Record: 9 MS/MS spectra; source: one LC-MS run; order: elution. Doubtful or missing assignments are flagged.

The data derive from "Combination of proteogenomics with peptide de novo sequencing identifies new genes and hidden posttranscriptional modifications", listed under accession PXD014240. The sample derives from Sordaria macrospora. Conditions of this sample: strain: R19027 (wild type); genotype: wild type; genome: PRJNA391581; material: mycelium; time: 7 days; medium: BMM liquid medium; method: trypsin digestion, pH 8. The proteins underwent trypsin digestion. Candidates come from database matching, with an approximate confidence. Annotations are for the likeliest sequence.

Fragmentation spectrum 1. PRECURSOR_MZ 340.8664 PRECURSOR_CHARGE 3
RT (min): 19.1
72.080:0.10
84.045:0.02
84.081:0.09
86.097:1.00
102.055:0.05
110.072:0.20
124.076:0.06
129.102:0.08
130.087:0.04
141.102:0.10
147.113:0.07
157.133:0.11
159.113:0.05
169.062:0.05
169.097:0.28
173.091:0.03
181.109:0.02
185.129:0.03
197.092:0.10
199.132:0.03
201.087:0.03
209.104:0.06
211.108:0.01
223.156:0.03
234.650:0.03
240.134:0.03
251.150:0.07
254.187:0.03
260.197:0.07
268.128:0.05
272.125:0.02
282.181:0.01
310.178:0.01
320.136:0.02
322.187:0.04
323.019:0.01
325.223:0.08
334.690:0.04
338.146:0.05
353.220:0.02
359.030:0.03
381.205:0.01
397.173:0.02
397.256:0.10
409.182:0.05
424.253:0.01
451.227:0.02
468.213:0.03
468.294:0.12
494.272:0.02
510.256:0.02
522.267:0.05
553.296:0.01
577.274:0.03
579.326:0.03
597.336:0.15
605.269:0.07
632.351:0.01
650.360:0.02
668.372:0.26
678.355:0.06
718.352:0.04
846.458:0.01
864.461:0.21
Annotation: 86.10 [imm. L/I] | 169.10 [int(S[Dehydrated]V)] | 668.37 [y6] | 110.07 [imm. H] | 597.34 [y5] | 468.29 [y4] | 157.13 [a2] | 72.08 [imm. V] | 141.10 [int(S[Dehydrated]V-CO)] | 397.26 [y3] | 84.08 [imm. K-NH3] | 325.22 [a4] | 129.10 [y1-H2O] | 251.15 [int(HL)] | 147.11 [y1] | 260.20 [y2] | 209.10 [int(AH)] | 409.18 [int(AEAH)] | 102.06 [imm. E] | 338.15 [int(EAH)] | 322.19 [int(AHL)] | 130.09 [y1-NH3] | 334.69 [y6^2] | 173.09 [int(AE-CO)] | 199.13 [y3^2] | 579.33 [y5-H2O] | 201.09 [int(AE)] | 234.65 [y4^2] | 240.13 [int(S[Dehydrated]VA)] | 185.13 [b2] | 223.16 [int(HL-CO)] | 320.14 [int(EAH-H2O)] | 650.36 [y6-H2O] | 353.22 [b4] | 181.11 [int(AH-CO)] | 84.05 [imm. E-H2O] | 272.13 [int(AEA)] | 451.23 [int(EAHL)] | 381.21 [b8^2] | 282.18 [int(IS[Dehydrated]V)] | 424.25 [b5] | 553.30 [b6]
Sequence: AIS[Dehydrated]VAEAHLK
Chance of being right: 85%
Could also be: anything else (prob. 15%)
Order not shown by the fragments: A1-I2, S3-V4

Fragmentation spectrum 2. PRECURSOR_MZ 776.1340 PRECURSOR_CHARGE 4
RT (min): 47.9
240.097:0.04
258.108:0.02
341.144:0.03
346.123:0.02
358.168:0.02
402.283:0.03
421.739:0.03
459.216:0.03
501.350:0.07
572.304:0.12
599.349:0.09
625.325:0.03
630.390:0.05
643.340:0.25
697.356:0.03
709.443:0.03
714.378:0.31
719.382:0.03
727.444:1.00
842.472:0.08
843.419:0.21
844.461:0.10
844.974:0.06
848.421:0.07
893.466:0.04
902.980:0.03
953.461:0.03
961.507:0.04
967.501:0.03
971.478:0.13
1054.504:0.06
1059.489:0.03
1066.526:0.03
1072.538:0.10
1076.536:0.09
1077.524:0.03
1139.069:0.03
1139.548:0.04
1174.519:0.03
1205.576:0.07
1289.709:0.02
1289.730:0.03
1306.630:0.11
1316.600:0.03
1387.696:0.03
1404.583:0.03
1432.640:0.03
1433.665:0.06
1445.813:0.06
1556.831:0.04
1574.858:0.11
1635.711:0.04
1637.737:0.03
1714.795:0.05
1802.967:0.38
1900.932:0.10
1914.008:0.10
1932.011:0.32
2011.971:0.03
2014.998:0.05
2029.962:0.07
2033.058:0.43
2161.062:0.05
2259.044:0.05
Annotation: 727.44 [y6] | 2033.06 [y18-H3PO4] | 1802.97 [y16-H3PO4] | 1932.01 [y17-H3PO4] | 714.38 [b7] | 643.34 [b6] | 843.42 [b8] | 971.48 [b9] | 572.30 [b5] | 1574.86 [y14-H3PO4] | 1900.93 [y16] | 842.47 [y7] | 501.35 [y4] | 1445.81 [y13-H3PO4] | 1054.50 [b10-H2O] | 630.39 [y5] | 240.10 [int(EQ-H2O)] | 893.47 [y15^2] | 421.74 [y7^2] | 1316.60 [b12] | 697.36 [b7-NH3] | 459.22 [b4] | 1289.73 [y12-H3PO4] | 402.28 [y3] | 1387.70 [y12] | 2011.97 [y17-H2O] | 953.46 [b9-H2O] | 625.33 [b6-H2O] | 341.14 [b3-NH3] | 358.17 [b3] | 346.12 [int(TED)] | 258.11 [int(EQ)]
Sequence: KNDTLAAEQTEDLERPPS[Phospho]AIDPEVVRK
Chance of being right: 90%
Order not shown by the fragments: K1-D3, T10-E11, L13-R15, P16-I20, V25-K27

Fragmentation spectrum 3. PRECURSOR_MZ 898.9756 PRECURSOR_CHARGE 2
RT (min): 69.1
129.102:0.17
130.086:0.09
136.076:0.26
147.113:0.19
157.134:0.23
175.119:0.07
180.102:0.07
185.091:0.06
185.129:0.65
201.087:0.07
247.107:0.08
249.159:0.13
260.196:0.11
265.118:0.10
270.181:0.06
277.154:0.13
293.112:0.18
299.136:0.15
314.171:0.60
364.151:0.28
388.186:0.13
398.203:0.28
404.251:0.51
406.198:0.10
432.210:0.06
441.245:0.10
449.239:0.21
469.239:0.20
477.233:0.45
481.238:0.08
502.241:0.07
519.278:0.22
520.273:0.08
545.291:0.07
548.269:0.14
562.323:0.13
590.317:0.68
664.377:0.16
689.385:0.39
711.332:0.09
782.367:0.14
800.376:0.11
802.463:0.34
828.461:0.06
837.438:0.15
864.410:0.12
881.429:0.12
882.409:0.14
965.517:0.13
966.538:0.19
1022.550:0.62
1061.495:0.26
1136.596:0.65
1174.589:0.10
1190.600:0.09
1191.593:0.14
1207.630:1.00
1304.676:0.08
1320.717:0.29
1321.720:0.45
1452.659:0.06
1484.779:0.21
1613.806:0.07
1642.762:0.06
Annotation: 1207.63 [b11] | 590.32 [b5] | 185.13 [b2] | 1136.60 [y11] | 1022.55 [y10] | 314.17 [b3] | 404.25 [y4] | 477.23 [b4] | 1321.72 [y13 13C] | 689.39 [y7] | 802.46 [y8] | 1320.72 [y13] | 364.15 [int(AEY)] | 136.08 [imm. Y] | 157.13 [a2] | 519.28 [y5] | 449.24 [a4] | 147.11 [y1] | 293.11 [int(EY)] | 129.10 [y1-H2O] | 965.52 [y9] | 277.15 [int(YL)] | 562.32 [a5] | 388.19 [int(EYL-H2O)] | 249.16 [int(YL-CO)] | 260.20 [y2] | 406.20 [int(EYL)] | 265.12 [int(EY-CO)] | 130.09 [y1-NH3] | 1190.60 [b11-NH3] | 201.09 [int(AE)]
Sequence: LAEYLANGYLVADSGLK
Chance of being right: 99%
Order not shown by the fragments: L1-A2, S14-G15

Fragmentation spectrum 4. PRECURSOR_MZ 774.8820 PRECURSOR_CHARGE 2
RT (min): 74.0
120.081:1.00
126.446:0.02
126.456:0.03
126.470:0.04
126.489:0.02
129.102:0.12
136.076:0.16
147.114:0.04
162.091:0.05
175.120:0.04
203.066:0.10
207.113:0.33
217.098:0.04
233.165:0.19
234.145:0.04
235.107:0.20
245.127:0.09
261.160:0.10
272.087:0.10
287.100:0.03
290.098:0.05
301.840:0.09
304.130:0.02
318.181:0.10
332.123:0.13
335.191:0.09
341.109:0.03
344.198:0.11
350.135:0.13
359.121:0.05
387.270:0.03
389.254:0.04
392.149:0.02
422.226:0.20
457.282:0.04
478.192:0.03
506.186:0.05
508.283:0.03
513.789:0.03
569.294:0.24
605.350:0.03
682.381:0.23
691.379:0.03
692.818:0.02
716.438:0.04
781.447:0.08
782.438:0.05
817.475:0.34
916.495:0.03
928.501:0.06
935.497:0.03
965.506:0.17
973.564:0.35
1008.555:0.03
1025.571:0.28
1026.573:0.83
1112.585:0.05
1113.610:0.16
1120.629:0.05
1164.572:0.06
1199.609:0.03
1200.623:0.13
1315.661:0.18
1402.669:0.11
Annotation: 120.08 [imm. F] | 207.11 [a2] | 1025.57 [y9] | 569.29 [y5] | 682.38 [y6] | 235.11 [b2] | 422.23 [y4] | 233.17 [int(LF-CO)] | 332.12 [b3-H2O] | 350.14 [b3] | 129.10 [y1-H2O] | 344.20 [int(PFV)] | 1402.67 [b13] | 261.16 [int(LF)] | 272.09 [int(SDS-H2O)] | 203.07 [int(SD)] | 245.13 [int(PF)] | 335.19 [y3] | 781.45 [y7] | 928.50 [y8] | 1112.59 [y10] | 506.19 [b5-H2O] | 290.10 [int(SDS)] | 457.28 [int(PFVL)] | 147.11 [y1] | 217.10 [b2-H2O] | 234.15 [y2] | 1008.56 [y9-NH3] | 1199.61 [y11] | 691.38 [int(PFVLFS)]
Sequence: FSDSSPFVLFSTSK
Chance of being right: 99%
Order not shown by the fragments: F1-S2

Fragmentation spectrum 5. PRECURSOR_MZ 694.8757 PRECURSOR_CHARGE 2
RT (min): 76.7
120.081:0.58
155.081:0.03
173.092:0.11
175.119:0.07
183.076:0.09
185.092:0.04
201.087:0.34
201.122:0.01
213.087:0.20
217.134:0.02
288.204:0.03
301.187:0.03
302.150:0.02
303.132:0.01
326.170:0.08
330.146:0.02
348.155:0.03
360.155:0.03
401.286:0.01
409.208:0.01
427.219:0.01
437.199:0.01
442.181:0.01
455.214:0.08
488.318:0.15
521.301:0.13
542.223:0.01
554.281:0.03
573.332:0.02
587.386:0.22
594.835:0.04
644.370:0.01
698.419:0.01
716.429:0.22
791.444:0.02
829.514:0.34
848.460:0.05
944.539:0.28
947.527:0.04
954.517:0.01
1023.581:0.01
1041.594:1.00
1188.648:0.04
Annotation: 1041.59 [y9] | 120.08 [imm. F] | 201.09 [b2] | 829.51 [y7] | 944.54 [y8] | 716.43 [y6] | 587.39 [y5] | 213.09 [int(PD)] | 488.32 [y4] | 521.30 [y9^2] | 173.09 [a2] | 183.08 [b2-H2O] | 326.17 [int(PDL)] | 455.21 [int(PDLE)] | 175.12 [y1] | 185.09 [int(PD-CO)] | 594.84 [y10^2] | 348.16 [b3] | 554.28 [int(PDLEV)] | 360.16 [int(FPD)] | 288.20 [y2] | 330.15 [b3-H2O] | 542.22 [b5-H2O] | 698.42 [y6-H2O] | 201.12 [int(SI)] | 401.29 [y3] | 1023.58 [y9-H2O]
Sequence: EAFPDLEVSIIR
Chance of being right: 99%
Order not shown by the fragments: E1-A2

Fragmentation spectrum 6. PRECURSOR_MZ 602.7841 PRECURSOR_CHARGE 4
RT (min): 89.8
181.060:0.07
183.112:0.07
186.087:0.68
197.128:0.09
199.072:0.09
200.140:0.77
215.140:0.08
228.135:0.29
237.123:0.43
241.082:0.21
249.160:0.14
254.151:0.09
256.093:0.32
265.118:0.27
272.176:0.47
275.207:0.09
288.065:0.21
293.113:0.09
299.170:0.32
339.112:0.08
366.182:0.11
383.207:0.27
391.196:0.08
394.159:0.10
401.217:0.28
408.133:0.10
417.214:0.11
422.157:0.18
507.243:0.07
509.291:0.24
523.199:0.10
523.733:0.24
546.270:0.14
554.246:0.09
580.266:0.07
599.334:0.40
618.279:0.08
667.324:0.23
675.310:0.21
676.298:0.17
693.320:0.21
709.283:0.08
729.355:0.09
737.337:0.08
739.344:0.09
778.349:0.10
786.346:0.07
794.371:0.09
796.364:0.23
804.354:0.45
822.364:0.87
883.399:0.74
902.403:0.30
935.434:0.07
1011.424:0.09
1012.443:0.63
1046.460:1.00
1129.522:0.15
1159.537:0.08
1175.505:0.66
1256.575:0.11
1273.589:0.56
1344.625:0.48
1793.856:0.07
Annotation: 1046.46 [y15-NH3^2] | 822.36 [b6] | 1175.51 [y7] | 1012.44 [y6] | 272.18 [a2] | 804.35 [b6-H2O] | 299.17 [int(LAN)] | 401.22 [b3] | 383.21 [b3-H2O] | 796.36 [y4] | 675.31 [b5-H2O] | 693.32 [b5] | 422.16 [int(YEE)] | 546.27 [b4-H2O] | 523.20 [int(TYEE)] | 394.16 [int(TYE)] | 794.37 [a6] | 275.21 [y2] | 391.20 [int(NLY)] | 737.34 [y10^2] | 507.24 [int(LTYE)]
Sequence: WLTYEELANLYSELC[Glutathione]KK
Chance of being right: 80%
Could also be: anything else (prob. 20%)

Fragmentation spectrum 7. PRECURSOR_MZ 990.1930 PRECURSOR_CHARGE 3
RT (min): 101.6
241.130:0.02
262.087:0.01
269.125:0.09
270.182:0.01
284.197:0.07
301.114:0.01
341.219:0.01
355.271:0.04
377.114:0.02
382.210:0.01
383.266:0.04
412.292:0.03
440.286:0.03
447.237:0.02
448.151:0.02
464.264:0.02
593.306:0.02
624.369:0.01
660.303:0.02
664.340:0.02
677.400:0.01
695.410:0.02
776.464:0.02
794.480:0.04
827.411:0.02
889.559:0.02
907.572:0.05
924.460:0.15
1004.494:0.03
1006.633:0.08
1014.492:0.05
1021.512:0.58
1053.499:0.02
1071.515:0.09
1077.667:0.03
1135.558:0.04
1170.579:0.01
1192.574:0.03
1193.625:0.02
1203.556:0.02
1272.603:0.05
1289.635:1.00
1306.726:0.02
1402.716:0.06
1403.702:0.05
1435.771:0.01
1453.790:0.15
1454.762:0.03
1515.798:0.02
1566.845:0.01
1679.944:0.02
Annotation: 1289.64 [y11] | 1021.51 [y8] | 1453.79 [b15] | 924.46 [y7] | 269.13 [int(PGN)] | 1006.63 [b11] | 284.20 [b3] | 1402.72 [y12] | 1272.60 [y11-NH3] | 907.57 [b10] | 383.27 [b4] | 355.27 [a4] | 794.48 [b9] | 1135.56 [y9] | 1192.57 [y10] | 1004.49 [y8-NH3] | 1077.67 [b12] | 412.29 [a5] | 440.29 [b5] | 695.41 [b8] | 448.15 [int(ADNM[Oxidation])] | 664.34 [y5] | 776.46 [b9-H2O] | 889.56 [b10-H2O] | 464.26 [y3] | 447.24 [y3-NH3] | 1679.94 [b17] | 1515.80 [y13] | 377.11 [int(DNM[Oxidation])] | 827.41 [y6] | 1306.73 [b14] | 593.31 [y4] | 1435.77 [b15-H2O] | 301.11 [int(ADN)] | 677.40 [b8-H2O] | 270.18 [int(GLV)] | 1566.85 [b16] | 382.21 [int(LPGN)] | 262.09 [int(NM[Oxidation])]
Sequence: LGLVGPGTVLVADNM[Oxidation]ILPGNPPYAEW[Trp->Kynurenin]VR
Chance of being right: 85%
Could also be: anything else (prob. 15%)
Order not shown by the fragments: L1-L3, P6-T8, D13-N14, W26-R28

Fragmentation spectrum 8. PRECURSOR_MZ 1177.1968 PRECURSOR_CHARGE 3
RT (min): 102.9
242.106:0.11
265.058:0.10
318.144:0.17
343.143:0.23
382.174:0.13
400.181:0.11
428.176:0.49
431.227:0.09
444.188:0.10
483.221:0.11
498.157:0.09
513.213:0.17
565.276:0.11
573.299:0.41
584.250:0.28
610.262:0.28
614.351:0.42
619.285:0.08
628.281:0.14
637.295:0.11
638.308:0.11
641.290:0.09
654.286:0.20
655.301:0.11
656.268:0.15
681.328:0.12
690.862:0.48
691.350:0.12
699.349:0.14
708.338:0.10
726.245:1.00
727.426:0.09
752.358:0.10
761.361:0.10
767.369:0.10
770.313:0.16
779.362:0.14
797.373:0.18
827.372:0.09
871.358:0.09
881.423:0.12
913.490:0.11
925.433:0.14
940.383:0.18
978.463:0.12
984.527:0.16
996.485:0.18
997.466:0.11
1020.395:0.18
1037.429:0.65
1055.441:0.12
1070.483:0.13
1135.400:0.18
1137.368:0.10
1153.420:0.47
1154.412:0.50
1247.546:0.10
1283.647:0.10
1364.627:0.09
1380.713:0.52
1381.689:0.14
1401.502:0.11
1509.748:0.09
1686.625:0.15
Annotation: 726.25 [y6] | 428.18 [int(PSGGE)] | 1153.42 [y11] | 343.14 [int(PMN)] | 996.49 [b10] | 1135.40 [y11-H2O] | 797.37 [b8] | 925.43 [b9] | 628.28 [y6-H3PO4] | 779.36 [b8-H2O] | 382.17 [b3] | 978.46 [b10-H2O] | 1055.44 [y11-H3PO4] | 655.30 [b6] | 483.22 [b4] | 400.18 [y4-H3PO4] | 637.30 [b6-H2O] | 444.19 [int(PMNT)] | 708.34 [b7-H2O] | 265.06 [y2-H2O] | 871.36 [y9-H3PO4] | 498.16 [y4]
Sequence: YFATTAAAQATGPLMGAATEAGNPIPSGGEPMNTS[Phospho]P
Chance of being right: 75%
Could also be: YFATTAAAQATGPLMGAATEAGNPIPSGGEPMNT[Phospho]SP (prob. 5%); anything else (prob. 20%)
Positional isomers that this scan does not fully resolve.

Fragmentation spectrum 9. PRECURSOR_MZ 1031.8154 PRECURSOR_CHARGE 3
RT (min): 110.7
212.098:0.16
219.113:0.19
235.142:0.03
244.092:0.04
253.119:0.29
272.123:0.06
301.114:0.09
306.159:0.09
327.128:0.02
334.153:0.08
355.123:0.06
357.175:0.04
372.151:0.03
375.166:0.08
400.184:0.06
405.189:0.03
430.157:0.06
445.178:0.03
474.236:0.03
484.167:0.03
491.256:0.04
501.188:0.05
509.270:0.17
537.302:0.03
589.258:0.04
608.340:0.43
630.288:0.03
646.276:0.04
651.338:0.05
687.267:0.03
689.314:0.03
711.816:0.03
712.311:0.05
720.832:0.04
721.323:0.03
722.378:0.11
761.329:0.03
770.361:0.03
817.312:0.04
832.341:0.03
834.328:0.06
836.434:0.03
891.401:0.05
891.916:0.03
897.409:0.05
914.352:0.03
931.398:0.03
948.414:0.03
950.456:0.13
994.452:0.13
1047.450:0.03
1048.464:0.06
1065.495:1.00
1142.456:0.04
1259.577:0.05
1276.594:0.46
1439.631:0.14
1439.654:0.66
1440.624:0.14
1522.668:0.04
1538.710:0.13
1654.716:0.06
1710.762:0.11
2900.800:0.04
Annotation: 1065.50 [b11] | 1439.65 [b14] | 1276.59 [b13] | 608.34 [b7] | 253.12 [y2] | 219.11 [int(FA)] | 509.27 [b6] | 1538.71 [b15] | 950.46 [b10] | 722.38 [b8] | 1710.76 [b17] | 301.11 [int(AND)] | 306.16 [int(WF-CO)] | 334.15 [int(WF)] | 375.17 [int(PNY)] | 272.12 [int(VDG)] | 400.18 [y3] | 1048.46 [b11-NH3] | 430.16 [int(NDAE)] | 1259.58 [b13-NH3] | 589.26 [int(PNYVD)] | 244.09 [int(DGA)] | 491.26 [b6-H2O] | 357.18 [int(DGAL)] | 836.43 [b9] | 372.15 [int(ANDA)] | 474.24 [int(PNYV)] | 405.19 [int(WFA)] | 537.30 [int(PPGSVV)] | 327.13 [int(NDP)]
Sequence: APPGSVVNNNDPNYVDGALLANDAEWFAY
Chance of being right: 90%
Order not shown by the fragments: A1-V6, P12-N13, D16-G17, A18-W26, A28-Y29